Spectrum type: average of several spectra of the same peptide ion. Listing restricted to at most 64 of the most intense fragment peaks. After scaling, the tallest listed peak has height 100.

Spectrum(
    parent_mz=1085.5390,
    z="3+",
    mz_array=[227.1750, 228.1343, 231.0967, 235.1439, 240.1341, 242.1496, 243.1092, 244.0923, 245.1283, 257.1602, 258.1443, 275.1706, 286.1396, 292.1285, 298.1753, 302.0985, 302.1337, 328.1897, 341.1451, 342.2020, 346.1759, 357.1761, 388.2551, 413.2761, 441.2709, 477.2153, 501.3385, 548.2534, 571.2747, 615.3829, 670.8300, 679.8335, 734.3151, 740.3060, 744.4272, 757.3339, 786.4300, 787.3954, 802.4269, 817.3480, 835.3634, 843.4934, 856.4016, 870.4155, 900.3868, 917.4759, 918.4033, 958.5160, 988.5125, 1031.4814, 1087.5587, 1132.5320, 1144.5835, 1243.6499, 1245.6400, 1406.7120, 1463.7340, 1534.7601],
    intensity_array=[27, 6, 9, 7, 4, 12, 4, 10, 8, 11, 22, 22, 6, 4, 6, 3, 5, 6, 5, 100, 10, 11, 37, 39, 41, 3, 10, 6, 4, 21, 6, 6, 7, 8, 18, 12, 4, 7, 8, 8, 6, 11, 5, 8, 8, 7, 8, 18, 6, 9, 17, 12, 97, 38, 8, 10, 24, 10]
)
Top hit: LLDVPFTMADATTLTEAGYVGEDVEN(deam)IIQK [highly likely]
PTMs: deamidation on N26
Formula: C144H228N32O51S
Calculated mass: 3253.5952 Da
Explained intensity: 43%
Backbone bonds with an ion: 8 of 29
Protein: ATP-dependent Clp protease ATP-binding subunit ClpX (clpX, P0A6H1)
Order not fixed by the main ion series: P5-M8, D10-N26, Q29-K30
Marked peaks: 275.1706 -> y2, 388.2551 -> y3, 501.3385 -> y4, 227.1750 -> b2, 342.2020 -> b3, 441.2709 -> b4, 917.4759 -> b8, 988.5125 -> b9, 257.1602 -> y2-H2O, 258.1443 -> y2-NH3, 413.2761 -> a4, 286.1396 -> VGE internal, 292.1285 -> AGY internal, 302.0985 -> GED internal, 302.1337 -> TEA internal, 328.1897 -> LDV internal, 346.1759 -> PFT internal, 477.2153 -> PFTM internal, 548.2534 -> PFTMA internal

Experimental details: The sample analysed here came from Escherichia coli. Fragmentation method: HCD.